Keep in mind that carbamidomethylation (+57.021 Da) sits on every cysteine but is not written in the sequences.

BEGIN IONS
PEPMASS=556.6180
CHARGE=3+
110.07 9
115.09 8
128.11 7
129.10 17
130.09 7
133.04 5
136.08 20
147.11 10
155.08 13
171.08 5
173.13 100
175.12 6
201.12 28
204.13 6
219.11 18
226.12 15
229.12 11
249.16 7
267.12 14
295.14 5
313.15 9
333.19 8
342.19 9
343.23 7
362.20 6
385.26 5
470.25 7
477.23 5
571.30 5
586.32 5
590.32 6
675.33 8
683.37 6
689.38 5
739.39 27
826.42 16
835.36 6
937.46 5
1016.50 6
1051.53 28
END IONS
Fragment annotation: 147.11: y1 +K | 333.19: y2 +W | 470.25: y3 +H | 571.30: y4 +T | 739.39: y6 +PA | 826.42: y7 +S | 1051.53: y9 +PQ | 201.12: b2 +TV | 129.10: y1-H2O | 130.09: y1-NH3 | 937.46: y8-NH3 | 173.13: a2 | 226.12: internal PQ | 229.12: internal LD | 313.15: internal SPQ | 110.07: imm. H
Leading candidate: TVLDTSPQSPATHWK (0.99)
Elemental formula: C74H114N20O24 | Mass error: +0.4 ppm | Intensity explained: 62% | Bonds covered: 8 of 14 | Measured neutral mass: 1666.832 Da

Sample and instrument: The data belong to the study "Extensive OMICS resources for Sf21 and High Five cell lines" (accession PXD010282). Species listed for the study: Spodoptera frugiperda and Trichoplusia ni. For digestion, trypsin was used. The software merged each recognised isotope cluster into one peak at charge 1.